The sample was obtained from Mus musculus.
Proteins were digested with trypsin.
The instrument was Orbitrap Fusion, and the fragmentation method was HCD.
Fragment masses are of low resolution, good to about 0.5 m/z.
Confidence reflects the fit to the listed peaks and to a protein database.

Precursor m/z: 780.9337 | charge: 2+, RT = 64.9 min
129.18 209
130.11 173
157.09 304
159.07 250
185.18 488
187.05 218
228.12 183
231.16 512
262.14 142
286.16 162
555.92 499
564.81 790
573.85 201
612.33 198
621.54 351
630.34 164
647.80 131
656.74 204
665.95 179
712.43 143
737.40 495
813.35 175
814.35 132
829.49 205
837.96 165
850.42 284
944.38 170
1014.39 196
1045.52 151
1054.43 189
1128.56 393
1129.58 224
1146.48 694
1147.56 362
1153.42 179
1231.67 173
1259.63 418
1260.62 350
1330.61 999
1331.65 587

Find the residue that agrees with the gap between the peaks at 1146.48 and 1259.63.
Taking the difference yields 113.15, in agreement with leucine or isoleucine (L/I), residue mass 113.08.

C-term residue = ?
That is valine (V).

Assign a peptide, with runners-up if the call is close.
  SSAASLGRVDTTIALV, probability 0.99

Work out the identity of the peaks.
{"b2-H2O": 157.09, "b3-H2O": 228.12, "y2": 231.16, "b12 2+": 573.85, "b13 2+": 630.34, "b14 2+": 665.95, "b8-H2O": 712.43, "y15 2+": 737.40, "y8-H2O": 813.35, "b9": 829.49, "b10": 944.38, "b11": 1045.52, "b12-H2O": 1128.56, "b12-H2O iso1": 1129.58, "b12": 1146.48, "b12 iso1": 1147.56, "b13": 1259.63, "b13 iso1": 1260.62, "b14": 1330.61, "b14 iso1": 1331.65}

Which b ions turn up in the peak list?
b9, b10, b11, b12, b13 and b14.